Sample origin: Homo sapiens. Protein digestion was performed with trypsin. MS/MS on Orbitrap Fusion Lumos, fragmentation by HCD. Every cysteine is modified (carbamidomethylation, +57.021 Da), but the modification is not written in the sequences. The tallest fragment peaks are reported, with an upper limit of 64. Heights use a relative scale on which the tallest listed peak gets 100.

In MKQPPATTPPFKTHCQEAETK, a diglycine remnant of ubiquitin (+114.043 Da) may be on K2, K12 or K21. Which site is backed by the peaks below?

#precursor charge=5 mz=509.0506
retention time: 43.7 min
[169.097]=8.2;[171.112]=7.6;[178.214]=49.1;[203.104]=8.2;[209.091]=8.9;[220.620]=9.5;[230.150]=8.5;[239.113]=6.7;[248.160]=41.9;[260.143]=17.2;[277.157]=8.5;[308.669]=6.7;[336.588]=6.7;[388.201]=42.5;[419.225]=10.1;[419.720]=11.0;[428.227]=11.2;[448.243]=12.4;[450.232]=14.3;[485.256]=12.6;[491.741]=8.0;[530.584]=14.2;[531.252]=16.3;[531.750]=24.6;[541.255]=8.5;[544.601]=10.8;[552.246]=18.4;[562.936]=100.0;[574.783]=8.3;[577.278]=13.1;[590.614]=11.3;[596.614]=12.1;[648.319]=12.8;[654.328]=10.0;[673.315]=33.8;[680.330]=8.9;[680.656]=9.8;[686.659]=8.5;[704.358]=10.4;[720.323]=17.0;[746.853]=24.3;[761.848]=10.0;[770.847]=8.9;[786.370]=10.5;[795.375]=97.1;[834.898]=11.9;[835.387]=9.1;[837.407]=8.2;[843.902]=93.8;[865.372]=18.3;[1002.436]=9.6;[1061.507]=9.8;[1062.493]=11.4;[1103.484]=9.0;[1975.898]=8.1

The site that agrees with y2 at 248.160, y9++ at 552.246 and y7 at 865.372 is K12 and not K21. Agreement with y13+++ at 562.936, y12++ at 795.375 and y13++ at 843.902 is found for K12 but not for K2. So it is K12: MKQPPATTPPFK[GG]THCQEAETK.

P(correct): 0.99
Labelled peaks:
| m/z | ion |
|---|---|
| 248.160 | y2 |
| 448.243 | y4 |
| 577.278 | y5 |
| 865.372 | y7 |
| 1002.436 | y8 |
| 1103.484 | y9 |
| 552.246 | y9++ |
| 673.315 | y10++ |
| 746.853 | y11++ |
| 795.375 | y12++ |
| 530.584 | y12+++ |
| 843.902 | y13++ |
| 562.936 | y13+++ |
| 596.614 | y14+++ |
| 260.143 | b2 |
| 388.201 | b3 |
| 485.256 | b4 |
| 428.227 | b8++ |
| 230.150 | y2-H2O |
| 786.370 | y12-H2O++ |
| 834.898 | y13-H2O++ |
| 835.387 | y13-NH3++ |
| 419.225 | b8-H2O++ |
| 169.097 | PA internal |
| 203.104 | TT internal |
| 239.113 | TH internal |